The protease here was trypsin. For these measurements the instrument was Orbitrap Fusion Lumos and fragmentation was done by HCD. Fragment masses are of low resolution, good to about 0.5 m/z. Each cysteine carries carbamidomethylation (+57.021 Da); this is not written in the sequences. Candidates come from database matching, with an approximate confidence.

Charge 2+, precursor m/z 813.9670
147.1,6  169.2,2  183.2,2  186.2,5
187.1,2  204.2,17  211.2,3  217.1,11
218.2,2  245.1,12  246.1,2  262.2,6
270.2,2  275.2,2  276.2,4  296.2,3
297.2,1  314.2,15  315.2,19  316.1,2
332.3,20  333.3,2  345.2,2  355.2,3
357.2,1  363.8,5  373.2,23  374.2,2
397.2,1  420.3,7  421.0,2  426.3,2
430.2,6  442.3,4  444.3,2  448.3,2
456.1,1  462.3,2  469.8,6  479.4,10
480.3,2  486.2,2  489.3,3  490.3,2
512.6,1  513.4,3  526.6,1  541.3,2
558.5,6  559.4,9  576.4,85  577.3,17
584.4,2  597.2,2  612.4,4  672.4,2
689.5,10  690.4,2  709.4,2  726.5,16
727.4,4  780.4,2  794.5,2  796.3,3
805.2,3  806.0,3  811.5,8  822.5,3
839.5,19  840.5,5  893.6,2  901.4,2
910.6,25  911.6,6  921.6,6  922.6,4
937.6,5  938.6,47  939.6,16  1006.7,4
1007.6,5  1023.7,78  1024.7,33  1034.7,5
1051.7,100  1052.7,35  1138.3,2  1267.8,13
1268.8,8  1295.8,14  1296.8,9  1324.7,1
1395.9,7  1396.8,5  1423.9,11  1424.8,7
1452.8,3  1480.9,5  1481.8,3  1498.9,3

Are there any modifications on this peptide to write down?
None to report.

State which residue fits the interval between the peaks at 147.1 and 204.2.
That is a gap of 57.1, so it matches glycine (G) (residue mass 57.0).

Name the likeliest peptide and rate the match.
RVGEAVNLVIPFQGK [firm]

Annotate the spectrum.
y1: 147.1
y2-18: 186.2
y2: 204.2
b3-17: 296.2
y3-18: 314.2
y3-17: 315.2
y3: 332.3
b4: 442.3
y4-17: 462.3
y4: 479.4
y4 M+1: 480.3
b5: 513.4
y5-17: 559.4
y5: 576.4
y5 M+1: 577.3
a6: 584.4
b6: 612.4
y6: 689.5
y6 M+1: 690.4
b7-17: 709.4
b7: 726.5
b7 M+1: 727.4
a8: 811.5
b8-17: 822.5
b8: 839.5
b8 M+1: 840.5
a9: 910.6
b9-17: 921.6
b9-17 M+1: 922.6
b9: 938.6
b9 M+1: 939.6
a10: 1023.7
b10-17: 1034.7
b10: 1051.7
b10 M+1: 1052.7
a12: 1267.8
b12: 1295.8
a13: 1395.9
b13: 1423.9
b13 M+1: 1424.8
b14: 1480.9
b14 M+1: 1481.8

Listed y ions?
y1, y2, y3, y4, y5 and y6.